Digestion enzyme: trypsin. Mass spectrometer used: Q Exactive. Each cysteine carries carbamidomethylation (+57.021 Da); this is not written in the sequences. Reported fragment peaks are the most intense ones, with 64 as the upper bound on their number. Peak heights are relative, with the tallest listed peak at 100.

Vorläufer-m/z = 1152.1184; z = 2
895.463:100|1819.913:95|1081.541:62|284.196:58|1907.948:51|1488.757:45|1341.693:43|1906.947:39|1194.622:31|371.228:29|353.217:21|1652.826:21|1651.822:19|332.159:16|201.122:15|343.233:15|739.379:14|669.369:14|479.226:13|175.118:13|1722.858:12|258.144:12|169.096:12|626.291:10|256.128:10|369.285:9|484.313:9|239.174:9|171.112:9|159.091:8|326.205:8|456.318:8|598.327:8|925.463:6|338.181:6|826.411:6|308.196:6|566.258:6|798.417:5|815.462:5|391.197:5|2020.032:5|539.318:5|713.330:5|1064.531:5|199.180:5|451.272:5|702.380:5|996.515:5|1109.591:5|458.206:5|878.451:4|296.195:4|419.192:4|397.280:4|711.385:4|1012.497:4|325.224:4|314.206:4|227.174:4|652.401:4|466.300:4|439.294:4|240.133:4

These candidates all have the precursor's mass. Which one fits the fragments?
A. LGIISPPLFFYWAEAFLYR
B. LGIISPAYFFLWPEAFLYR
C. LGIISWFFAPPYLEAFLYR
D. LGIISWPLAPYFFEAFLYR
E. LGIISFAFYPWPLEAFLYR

B
Matches (b and y ions) = 14 for A, 23 for B, 13 for C, 13 for D and 15 for E.

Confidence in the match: secure
Explained peaks: 175.118 = y1+, 338.181 = y2+, 598.327 = y4+, 669.369 = y5+, 798.417 = y6+, 895.463 = y7+, 1081.541 = y8+, 1194.622 = y9+, 1341.693 = y10+, 1488.757 = y11+, 1651.822 = y12+, 826.411 = y12++, 1722.858 = y13+, 1819.913 = y14+, 1906.947 = y15+, 2020.032 = y16+, 171.112 = b2+, 284.196 = b3+, 397.280 = b4+, 484.313 = b5+, 652.401 = b7+, 815.462 = b8+, 1109.591 = b10+, 466.300 = b5-H2O+, 369.285 = a4+, 456.318 = a5+, 169.096 = int. PA, 199.180 = int. II-CO, 201.122 = int. IS, 227.174 = int. II, 256.128 = int. SPA, 296.195 = int. IIS-H2O, 314.206 = int. IIS, 332.159 = int. PAY, 371.228 = int. GIIS, 419.192 = int. SPAY, 458.206 = int. YFF, 479.226 = int. PAYF, 626.291 = int. PAYFF, 739.379 = int. PAYFFL, 159.091 = Imm-W, 1652.826 = y12+ M+1, 1907.948 = y15+ M+1